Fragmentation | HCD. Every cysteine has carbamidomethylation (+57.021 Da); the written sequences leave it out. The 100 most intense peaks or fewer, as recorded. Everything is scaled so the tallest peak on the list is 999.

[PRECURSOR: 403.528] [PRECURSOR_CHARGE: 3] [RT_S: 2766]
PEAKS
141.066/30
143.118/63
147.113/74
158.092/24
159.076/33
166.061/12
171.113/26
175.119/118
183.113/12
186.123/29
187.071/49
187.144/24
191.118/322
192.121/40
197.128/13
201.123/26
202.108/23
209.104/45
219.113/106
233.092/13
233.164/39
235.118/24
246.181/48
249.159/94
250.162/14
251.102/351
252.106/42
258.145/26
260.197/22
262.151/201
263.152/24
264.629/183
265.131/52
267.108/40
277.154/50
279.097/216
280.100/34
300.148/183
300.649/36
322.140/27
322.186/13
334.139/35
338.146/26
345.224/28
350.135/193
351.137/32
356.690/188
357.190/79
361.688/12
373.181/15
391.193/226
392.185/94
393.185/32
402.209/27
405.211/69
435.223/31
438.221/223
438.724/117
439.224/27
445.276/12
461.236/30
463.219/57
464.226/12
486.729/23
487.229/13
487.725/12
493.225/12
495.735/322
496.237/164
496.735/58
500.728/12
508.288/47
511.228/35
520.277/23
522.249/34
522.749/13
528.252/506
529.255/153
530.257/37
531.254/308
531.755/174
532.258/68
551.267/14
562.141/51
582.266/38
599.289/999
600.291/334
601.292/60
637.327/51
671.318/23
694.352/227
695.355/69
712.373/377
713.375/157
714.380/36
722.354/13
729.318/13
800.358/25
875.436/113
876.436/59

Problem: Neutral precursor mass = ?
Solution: By the relation M = (m/z − 1.00728) × 3, M is 1207.562 Da.

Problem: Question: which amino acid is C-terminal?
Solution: R, that is, arginine.

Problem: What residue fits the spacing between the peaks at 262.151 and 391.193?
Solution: They sit 129.042 apart, and that matches glutamate (E) (residue mass 129.043).

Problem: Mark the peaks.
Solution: y5 (599.289); y4 (528.252); y6 (712.373); int(DY-CO) (251.102); y5 M+1 (600.291); a2 (191.118); y8++ (495.735); y9++ (531.254); y3 (391.193); y7++ (438.221); int(DY) (279.097); y2 (262.151); int(ADY) (350.135); y6++ (356.690); y4++ (264.629); y5++ (300.148); y9++ M+1 (531.755); y8++ M+1 (496.237); y6 M+1 (713.375); y4 M+1 (529.255); y1 (175.119); y7++ M+1 (438.724); y7 (875.436); b2 (219.113); int(YL-CO) (249.159); y6++ M+1 (357.190); y9++ M+2 (532.258); y5 M+2 (601.292); y7 M+1 (876.436); y8++ M+2 (496.735); int(ADYL) (463.219); y4++ M+1 (265.131); int(YL) (277.154); int(AD) (187.071); int(AH) (209.104); int(DY-CO) M+1 (252.106); int(HE) (267.108); a2 M+1 (192.121); y5-NH3 (582.266); y4 M+2 (530.257); y6 M+2 (714.380); y5++ M+1 (300.649); y4-NH3 (511.228); b3 (334.139); int(DY) M+1 (280.100); y9-H2O++ (522.249); int(AD-CO) (159.076); int(ADY) M+1 (351.137); y7++ M+2 (439.224); int(AHE) (338.146); y1-NH3 (158.092); y2 M+1 (263.152); y8-H2O++ (486.729); y3-H2O (373.181); int(YL-CO) M+1 (250.162); int(LAH) (322.186); y8-H2O++ M+1 (487.229); y9-H2O++ M+1 (522.749); int(ADYL) M+1 (464.226)

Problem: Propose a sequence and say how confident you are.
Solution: FADYLAHESR (prob. 0.99)

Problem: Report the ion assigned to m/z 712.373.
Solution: Assignment for m/z 712.373: y6, i.e. the last 6 residues (LAHESR), charge 1+.

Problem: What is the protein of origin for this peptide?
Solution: Coatomer subunit epsilon (COPE, O14579), residues 87 to 96.

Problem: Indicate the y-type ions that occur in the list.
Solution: y1, y2, y3, y4, y5, y6, y7, y8 and y9.